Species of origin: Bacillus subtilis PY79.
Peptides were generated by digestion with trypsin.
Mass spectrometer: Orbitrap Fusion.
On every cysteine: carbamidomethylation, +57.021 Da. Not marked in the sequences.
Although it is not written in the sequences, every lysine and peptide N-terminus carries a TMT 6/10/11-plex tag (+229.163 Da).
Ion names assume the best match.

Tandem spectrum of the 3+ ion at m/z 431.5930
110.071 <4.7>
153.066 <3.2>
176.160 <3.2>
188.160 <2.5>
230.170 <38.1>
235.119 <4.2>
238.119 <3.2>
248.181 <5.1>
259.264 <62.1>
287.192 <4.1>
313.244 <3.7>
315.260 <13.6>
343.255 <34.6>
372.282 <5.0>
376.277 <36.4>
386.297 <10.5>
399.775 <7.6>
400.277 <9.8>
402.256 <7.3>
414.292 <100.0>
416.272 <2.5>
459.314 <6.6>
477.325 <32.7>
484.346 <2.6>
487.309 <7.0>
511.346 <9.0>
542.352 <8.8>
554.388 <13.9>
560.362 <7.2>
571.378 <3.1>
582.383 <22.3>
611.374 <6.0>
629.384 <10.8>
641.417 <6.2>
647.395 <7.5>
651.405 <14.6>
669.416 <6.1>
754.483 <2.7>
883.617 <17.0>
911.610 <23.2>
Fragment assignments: b2 (414.292), intact tag (230.170), y1 (376.277), b1 (343.255), y2 (477.325), b4 (582.383), b5-H2O (651.405), a4 (554.388), a1 (315.260), a2 (386.297), b3 (511.346), y4-CH4SO (647.395), y3-CH4SO (560.362), y2-H2O (459.314), a5 (641.417), b5 (669.416)
Proposed sequence: LAPASM[Oxidation]TK
Chance of being right: 99%
Molecular formula: C51[13C]8H103N11[15N]2O16S
Mass error: -0.3 ppm
From protein: D-alanyl-D-alanine carboxypeptidase DacF (dacF, P38422)
Residues: 60-67
Protein's organism: Bacillus subtilis
Observed mass: 1291.757 Da
Order taken from the database: none